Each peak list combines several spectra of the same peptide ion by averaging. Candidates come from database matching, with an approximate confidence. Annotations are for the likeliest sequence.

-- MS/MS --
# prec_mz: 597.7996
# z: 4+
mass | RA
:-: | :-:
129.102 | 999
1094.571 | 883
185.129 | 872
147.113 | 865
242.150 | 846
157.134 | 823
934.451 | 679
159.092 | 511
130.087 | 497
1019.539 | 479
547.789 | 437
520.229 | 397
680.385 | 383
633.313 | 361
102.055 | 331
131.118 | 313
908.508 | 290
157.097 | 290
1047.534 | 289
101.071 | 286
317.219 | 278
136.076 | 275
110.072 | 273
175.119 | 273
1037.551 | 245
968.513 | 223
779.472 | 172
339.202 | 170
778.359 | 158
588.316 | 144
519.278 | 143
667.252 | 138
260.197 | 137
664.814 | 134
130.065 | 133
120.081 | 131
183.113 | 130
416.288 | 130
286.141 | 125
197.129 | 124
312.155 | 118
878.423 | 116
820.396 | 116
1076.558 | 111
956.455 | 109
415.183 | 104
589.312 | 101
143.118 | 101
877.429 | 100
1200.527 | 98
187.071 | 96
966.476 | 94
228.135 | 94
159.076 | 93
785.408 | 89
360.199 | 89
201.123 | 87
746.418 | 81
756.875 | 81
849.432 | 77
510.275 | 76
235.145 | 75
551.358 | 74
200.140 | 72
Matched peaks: 175.119 [y1 +R], 360.199 [y3 +GQ], 520.229 [y4 +C(+57.02)], 633.313 [y5 +I], 956.455 [y7 +HW], 1200.527 [y9 +DE], 664.814 [y10^2+ +K], 756.875 [y12^2+ +AL], 785.408 [b13^2+], 101.071 [imm. Q], 102.055 [imm. E], 110.072 [imm. H], 136.076 [imm. Y], 159.092 [imm. W]
Peptide: KLQYVN(+0.98)EALKDEHWIC(+57.02)GQR, very strong, 98%
Mods: deamidation on N6 and carbamidomethylation on C16 | Chemical formula: C105H162N30O32S | Matched intensity: 20% | Bonds covered: 9 of 18 | From protein: Glutathione S-transferase GstA (gstA, P0A9D2) | Protein positions: 132-150 | Species: Escherichia coli

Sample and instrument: Biological source: Escherichia coli. MS/MS fragmentation: HCD.